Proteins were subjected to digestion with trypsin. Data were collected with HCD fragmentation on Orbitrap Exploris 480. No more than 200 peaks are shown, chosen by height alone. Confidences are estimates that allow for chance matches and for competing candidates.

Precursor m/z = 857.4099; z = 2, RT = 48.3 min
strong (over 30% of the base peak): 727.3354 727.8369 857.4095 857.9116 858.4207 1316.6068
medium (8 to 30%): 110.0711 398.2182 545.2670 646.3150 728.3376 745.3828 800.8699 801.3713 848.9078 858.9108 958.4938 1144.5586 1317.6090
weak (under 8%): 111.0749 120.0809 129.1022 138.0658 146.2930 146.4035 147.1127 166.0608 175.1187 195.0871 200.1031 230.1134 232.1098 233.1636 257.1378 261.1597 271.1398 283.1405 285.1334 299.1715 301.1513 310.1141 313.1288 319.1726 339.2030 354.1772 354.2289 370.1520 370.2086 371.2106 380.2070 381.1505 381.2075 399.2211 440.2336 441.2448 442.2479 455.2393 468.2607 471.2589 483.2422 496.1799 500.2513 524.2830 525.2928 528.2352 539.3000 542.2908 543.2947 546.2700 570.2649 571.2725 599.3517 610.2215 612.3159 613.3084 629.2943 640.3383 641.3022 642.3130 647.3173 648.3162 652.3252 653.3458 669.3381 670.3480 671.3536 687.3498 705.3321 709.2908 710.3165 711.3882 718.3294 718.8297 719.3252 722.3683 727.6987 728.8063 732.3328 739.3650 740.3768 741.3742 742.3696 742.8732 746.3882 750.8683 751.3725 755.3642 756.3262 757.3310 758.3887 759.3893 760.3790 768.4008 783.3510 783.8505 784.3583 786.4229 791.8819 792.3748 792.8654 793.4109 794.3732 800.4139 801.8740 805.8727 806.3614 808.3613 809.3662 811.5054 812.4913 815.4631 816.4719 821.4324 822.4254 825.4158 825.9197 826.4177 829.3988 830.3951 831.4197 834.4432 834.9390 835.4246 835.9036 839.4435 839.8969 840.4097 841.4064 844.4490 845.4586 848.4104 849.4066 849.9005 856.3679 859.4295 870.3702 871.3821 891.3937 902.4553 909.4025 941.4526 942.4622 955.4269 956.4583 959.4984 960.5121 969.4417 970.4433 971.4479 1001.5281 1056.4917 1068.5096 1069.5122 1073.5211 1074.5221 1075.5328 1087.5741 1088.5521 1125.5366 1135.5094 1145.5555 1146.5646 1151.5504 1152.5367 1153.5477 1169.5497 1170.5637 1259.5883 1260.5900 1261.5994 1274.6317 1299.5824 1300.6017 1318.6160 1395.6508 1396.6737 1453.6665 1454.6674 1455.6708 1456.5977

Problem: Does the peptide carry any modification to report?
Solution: No modification to report.

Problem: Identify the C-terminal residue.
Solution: Residue: arginine (R).

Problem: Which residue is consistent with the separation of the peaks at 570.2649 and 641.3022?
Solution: A residue mass of 71.0371, that of alanine (A), matches the observed gap of 71.0373.

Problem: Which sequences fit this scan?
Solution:
  IFHGDADNVVTPEGSR | high, 99%

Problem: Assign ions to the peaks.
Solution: {"175.1187": "y1", "319.1726": "y3", "545.2670": "y5", "646.3150": "y6", "745.3828": "y7", "844.4490": "y8", "958.4938": "y9", "1073.5211": "y10", "1144.5586": "y11", "1259.5883": "y12", "1316.6068": "y13", "1453.6665": "y14", "727.3354": "y14++", "800.8699": "y15++", "261.1597": "b2", "398.2182": "b3", "455.2393": "b4", "570.2649": "b5", "641.3022": "b6", "756.3262": "b7", "870.3702": "b8", "969.4417": "b9", "1068.5096": "b10", "1169.5497": "b11", "1395.6508": "b13", "528.2352": "y5-NH3", "629.2943": "y6-NH3", "1056.4917": "y10-NH3", "1299.5824": "y13-NH3", "380.2070": "b3-H2O", "1151.5504": "b11-H2O", "1152.5367": "b11-NH3", "718.3294": "b14-NH3++", "233.1636": "a2", "613.3084": "a6", "728.3376": "a7", "941.4526": "a9", "848.4104": "parent-H2O++", "857.4095": "parent++", "195.0871": "int HG", "257.1378": "int FH-CO", "285.1334": "int FH", "310.1141": "int HGD", "381.1505": "int HGDA", "110.0711": "immonium H", "120.0809": "immonium F", "111.0749": "immonium H 13C", "381.2075": "b3-H2O 13C", "399.2211": "b3 13C", "546.2700": "y5 13C", "571.2725": "b5 13C", "647.3173": "y6 13C", "648.3162": "y6 13C2", "718.8297": "b14-NH3++ 13C", "719.3252": "b14-NH3++ 13C2", "727.8369": "y14++ 13C", "746.3882": "y7 13C", "757.3310": "b7 13C", "801.3713": "y15++ 13C", "801.8740": "y15++ 13C2", "845.4586": "y8 13C", "848.9078": "parent-H2O++ 13C", "849.4066": "parent-H2O++ 13C2", "849.9005": "parent-H2O++ 13C3", "857.9116": "parent++ 13C", "858.4207": "parent++ 13C2", "942.4622": "a9 13C", "959.4984": "y9 13C", "970.4433": "b9 13C", "971.4479": "b9 13C2", "1069.5122": "b10 13C", "1074.5221": "y10 13C", "1075.5328": "y10 13C2", "1145.5555": "y11 13C", "1146.5646": "y11 13C2", "1153.5477": "b11-NH3 13C", "1260.5900": "y12 13C", "1261.5994": "y12 13C2", "1317.6090": "y13 13C", "1318.6160": "y13 13C2", "1454.6674": "y14 13C", "1455.6708": "y14 13C2"}